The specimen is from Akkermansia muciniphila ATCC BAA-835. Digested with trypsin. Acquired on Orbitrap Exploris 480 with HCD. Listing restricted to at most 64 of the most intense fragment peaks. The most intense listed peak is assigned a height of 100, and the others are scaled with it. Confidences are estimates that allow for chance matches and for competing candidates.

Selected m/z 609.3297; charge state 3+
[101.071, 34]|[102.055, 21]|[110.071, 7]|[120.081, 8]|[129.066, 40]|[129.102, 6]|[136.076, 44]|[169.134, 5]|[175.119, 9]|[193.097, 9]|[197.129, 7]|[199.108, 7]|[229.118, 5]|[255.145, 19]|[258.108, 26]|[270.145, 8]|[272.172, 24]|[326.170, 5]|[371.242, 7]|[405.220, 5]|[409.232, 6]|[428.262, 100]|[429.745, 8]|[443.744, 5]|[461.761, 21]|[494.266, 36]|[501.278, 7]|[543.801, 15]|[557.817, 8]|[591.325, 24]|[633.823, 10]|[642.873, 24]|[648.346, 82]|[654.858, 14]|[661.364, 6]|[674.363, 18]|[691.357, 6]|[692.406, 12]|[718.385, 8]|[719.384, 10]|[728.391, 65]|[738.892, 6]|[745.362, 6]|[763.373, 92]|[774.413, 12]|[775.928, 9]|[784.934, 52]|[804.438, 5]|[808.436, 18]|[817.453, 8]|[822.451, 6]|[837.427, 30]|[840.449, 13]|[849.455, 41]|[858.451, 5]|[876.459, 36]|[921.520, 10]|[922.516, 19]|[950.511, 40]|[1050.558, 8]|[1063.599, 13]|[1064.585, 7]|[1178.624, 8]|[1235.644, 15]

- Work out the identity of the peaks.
  175.119,y1 +R
272.172,y2 +P
371.242,y3 +V
428.262,y4 +G
591.325,y5 +Y
648.346,y6 +G
763.373,y7 +D
876.459,y8 +L
654.858,y11^2+ +RYL
728.391,y12^2+ +F
784.934,y13^2+ +L
849.455,y14^2+ +E
129.066,b2 +GA
258.108,b3 +E
674.363,b6 +LFR
837.427,b7 +Y
950.511,b8 +L
1063.599,b9 +L
1178.624,b10 +D
1235.644,b11 +G
255.145,y2-NH3
745.362,y7-H2O
858.451,y8-H2O
719.384,y12-H2O^2+
775.928,y13-H2O^2+
840.449,y14-H2O^2+
101.071,a2
922.516,a8
169.134,int. VP-CO
197.129,int. VP
229.118,int. LD
102.055,Imm-E
120.081,Imm-F
136.076,Imm-Y

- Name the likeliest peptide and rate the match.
  GAELFRYLLDGYGVPR (confidence 90%)

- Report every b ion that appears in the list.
  b2, b3, b6, b7, b8, b9, b10 and b11.

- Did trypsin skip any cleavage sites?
  n = 1; after R6.

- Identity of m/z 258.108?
  The ion b3 gives the peak at m/z 258.108; it corresponds to the first 3 residues (GAE), charge 1+.

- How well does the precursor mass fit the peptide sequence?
  Calc. m/z 609.3247, error +8.2 ppm.